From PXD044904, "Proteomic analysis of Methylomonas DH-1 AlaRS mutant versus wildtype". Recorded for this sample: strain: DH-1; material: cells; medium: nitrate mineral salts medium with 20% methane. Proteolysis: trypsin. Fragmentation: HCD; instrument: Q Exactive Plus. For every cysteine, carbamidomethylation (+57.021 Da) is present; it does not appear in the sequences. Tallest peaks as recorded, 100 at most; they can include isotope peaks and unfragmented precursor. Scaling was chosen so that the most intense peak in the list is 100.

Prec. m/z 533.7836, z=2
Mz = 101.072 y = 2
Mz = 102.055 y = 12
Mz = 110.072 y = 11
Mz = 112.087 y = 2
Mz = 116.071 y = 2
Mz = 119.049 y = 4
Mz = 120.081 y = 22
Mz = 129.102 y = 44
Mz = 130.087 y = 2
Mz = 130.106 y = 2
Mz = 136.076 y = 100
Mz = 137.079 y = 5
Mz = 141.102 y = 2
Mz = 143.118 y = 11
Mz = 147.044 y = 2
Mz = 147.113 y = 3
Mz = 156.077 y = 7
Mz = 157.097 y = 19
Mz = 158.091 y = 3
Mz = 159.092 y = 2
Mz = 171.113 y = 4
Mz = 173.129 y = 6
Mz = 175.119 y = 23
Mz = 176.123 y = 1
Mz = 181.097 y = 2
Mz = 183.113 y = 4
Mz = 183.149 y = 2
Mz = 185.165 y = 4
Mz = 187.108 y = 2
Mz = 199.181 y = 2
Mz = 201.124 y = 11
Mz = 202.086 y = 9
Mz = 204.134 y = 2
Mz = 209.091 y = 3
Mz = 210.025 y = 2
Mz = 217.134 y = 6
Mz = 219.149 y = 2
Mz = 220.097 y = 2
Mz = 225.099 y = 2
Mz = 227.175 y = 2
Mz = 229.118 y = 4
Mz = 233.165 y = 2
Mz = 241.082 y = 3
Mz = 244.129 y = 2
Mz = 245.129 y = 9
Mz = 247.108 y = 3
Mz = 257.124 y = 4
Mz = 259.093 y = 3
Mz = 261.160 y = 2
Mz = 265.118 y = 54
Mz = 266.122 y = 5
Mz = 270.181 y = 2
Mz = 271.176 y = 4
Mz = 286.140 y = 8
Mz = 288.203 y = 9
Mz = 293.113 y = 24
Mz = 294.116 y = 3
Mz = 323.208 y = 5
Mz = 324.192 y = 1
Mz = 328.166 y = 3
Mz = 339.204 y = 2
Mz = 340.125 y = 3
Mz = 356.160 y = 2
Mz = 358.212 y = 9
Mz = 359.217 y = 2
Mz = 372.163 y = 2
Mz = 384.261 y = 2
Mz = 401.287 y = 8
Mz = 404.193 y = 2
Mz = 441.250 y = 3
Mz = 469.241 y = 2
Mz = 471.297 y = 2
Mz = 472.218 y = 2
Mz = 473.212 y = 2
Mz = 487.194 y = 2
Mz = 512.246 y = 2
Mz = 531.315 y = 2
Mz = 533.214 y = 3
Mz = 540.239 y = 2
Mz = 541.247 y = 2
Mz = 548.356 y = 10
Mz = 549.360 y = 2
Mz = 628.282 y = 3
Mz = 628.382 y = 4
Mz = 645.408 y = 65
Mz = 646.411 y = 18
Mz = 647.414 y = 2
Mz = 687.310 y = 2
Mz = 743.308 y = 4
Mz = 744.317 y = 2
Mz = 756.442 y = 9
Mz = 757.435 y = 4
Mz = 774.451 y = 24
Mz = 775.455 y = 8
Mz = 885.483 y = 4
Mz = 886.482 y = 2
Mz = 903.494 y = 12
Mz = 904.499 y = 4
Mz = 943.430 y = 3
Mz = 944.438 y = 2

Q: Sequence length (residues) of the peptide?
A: The peptide is 8 residues long.

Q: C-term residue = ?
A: Arginine, i.e. R.

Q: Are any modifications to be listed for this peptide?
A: No modification to report.

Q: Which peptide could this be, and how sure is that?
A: YEEPFLLR
Probability correct: 0.99

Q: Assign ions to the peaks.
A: 175.119 = y1 +R, 288.203 = y2 +L, 401.287 = y3 +L, 548.356 = y4 +F, 645.408 = y5 +P, 323.208 = y5++, 774.451 = y6 +E, 903.494 = y7 +E, 293.113 = b2 +YE, 158.091 = y1-NH3, 271.176 = y2-NH3, 384.261 = y3-NH3, 628.382 = y5-NH3, 756.442 = y6-H2O, 885.483 = y7-H2O, 265.118 = a2, 199.181 = int(LL-CO), 217.134 = int(PF-CO), 227.175 = int(LL), 233.165 = int(FL-CO), 241.082 = int(EE-H2O), 245.129 = int(PF), 259.093 = int(EE), 261.160 = int(FL), 358.212 = int(PFL), 471.297 = int(PFLL), 102.055 = E immonium, 112.087 = R-NH3 immonium, 120.081 = F immonium, 136.076 = Y immonium, 137.079 = Y immonium isotope, 176.123 = y1 isotope, 266.122 = a2 isotope, 294.116 = b2 isotope, 359.217 = int(PFL) isotope, 549.360 = y4 isotope, 646.411 = y5 isotope, 647.414 = y5 2nd isotope, 775.455 = y6 isotope, 886.482 = y7-H2O isotope, 904.499 = y7 isotope